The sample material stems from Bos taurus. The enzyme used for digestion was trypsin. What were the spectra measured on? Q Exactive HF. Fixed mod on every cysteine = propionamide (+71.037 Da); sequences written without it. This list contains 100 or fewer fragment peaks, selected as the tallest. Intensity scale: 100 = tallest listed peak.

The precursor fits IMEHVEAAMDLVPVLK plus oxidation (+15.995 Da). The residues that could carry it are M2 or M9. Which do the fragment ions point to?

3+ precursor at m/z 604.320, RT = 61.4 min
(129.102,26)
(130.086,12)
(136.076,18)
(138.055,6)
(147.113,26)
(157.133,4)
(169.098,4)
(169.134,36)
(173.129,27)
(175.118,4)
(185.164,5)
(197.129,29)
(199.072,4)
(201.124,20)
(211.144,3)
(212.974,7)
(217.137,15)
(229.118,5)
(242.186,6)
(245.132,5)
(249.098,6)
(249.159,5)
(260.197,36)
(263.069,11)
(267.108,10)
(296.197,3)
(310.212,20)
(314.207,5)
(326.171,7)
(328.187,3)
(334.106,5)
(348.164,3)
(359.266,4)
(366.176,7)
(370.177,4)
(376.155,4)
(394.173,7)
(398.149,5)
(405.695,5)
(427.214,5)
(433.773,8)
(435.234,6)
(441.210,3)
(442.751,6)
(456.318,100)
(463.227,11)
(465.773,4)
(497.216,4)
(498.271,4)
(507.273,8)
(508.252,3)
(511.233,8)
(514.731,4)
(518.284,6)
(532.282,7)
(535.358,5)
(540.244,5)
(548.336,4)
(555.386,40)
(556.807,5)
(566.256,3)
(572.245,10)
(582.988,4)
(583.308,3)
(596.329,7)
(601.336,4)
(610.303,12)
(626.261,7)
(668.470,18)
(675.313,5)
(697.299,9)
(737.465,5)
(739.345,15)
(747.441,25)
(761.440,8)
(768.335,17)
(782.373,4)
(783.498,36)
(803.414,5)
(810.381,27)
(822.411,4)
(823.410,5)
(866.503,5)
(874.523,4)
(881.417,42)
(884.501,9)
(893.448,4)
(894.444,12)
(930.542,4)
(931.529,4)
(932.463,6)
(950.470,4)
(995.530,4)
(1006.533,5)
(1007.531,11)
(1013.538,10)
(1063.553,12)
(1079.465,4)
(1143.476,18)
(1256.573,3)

It sits on M9: IMEHVEAAM[Oxidation]DLVPVLK. Take b6 at 739.345, b7 at 810.381 and b8 at 881.417: this evidence fits M9 and not M2.

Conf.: 99%
Marked peaks:
- 129.102: y1-H2O
- 130.086: y1-NH3
- 147.113: y1
- 169.134: internal VP-CO
- 197.129: internal VP
- 201.124: internal VE-CO
- 217.137: a2
- 229.118: internal VE
- 242.186: y2-H2O
- 245.132: b2
- 249.098: internal EH-H2O
- 260.197: y2
- 263.069: internal M[Oxidation]D
- 267.108: internal EH
- 296.197: internal VPV
- 310.212: internal LVP
- 328.187: internal DLV
- 334.106: internal AM[Oxidation]D
- 348.164: internal EHV-H2O
- 359.266: y3
- 366.176: internal EHV
- 370.177: b6 2+
- 376.155: internal M[Oxidation]DL
- 398.149: internal MEH
- 405.695: b7 2+
- 433.773: y8-CH4SO 2+
- 441.210: b8 2+
- 456.318: y4
- 465.773: y8 2+
- 497.216: internal MEHV
- 511.233: b4
- 514.731: b9 2+
- 555.386: y5
- 572.245: b10 2+
- 582.988: p-CH4SO 3+
- 610.303: b5
- 668.470: y6
- 739.345: b6
- 783.498: y7
- 810.381: b7
- 881.417: b8
- 930.542: y8
- 1143.476: b10
- 1256.573: b11